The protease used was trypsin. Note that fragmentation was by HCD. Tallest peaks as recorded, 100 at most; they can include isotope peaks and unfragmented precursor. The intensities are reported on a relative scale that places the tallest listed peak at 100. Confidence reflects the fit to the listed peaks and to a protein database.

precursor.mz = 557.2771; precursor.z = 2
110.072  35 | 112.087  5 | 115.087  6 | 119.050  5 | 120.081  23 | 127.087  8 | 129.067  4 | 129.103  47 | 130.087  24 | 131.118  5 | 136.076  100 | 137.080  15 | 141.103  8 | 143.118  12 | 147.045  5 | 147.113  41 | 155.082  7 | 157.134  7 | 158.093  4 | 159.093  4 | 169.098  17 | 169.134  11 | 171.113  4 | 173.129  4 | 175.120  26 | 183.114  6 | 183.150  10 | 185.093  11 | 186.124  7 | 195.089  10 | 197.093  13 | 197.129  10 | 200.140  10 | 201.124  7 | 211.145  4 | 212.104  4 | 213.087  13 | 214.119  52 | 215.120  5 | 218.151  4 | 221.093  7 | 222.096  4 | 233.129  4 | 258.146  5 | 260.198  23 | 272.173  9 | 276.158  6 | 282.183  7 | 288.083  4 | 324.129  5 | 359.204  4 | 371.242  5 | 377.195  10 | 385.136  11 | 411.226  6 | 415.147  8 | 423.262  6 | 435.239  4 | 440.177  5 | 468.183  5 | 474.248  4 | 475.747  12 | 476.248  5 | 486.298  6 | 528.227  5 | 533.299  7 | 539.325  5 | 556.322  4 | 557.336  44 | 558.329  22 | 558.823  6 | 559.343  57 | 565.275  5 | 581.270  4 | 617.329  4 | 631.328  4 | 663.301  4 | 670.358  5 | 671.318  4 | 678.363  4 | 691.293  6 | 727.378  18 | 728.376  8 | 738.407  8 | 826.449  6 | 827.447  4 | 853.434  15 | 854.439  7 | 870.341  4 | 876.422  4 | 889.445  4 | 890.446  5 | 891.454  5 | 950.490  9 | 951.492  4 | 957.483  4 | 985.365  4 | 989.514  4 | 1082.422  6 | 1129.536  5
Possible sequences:
* YPDSDIYLK (high, 99%)
Modifications: none
Elemental formula: C52H76N10O17
Precursor error: +0.6 ppm
Bonds covered: 6 of 8
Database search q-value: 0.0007
Stretches of unproven order: S4-I6
Peak annotations: 129.103 (y1-H2O) | 130.087 (y1-NH3) | 136.076 (Y immonium) | 137.080 (Y immonium 13C) | 147.113 (y1) | 233.129 (a2) | 260.198 (y2) | 415.147 (internal PDSD) | 423.262 (y3) | 475.747 (y8(2+)) | 476.248 (y8(2+) 13C) | 663.301 (a6) | 691.293 (b6) | 738.407 (y6) | 853.434 (y7) | 854.439 (y7 13C) | 950.490 (y8) | 951.492 (y8 13C)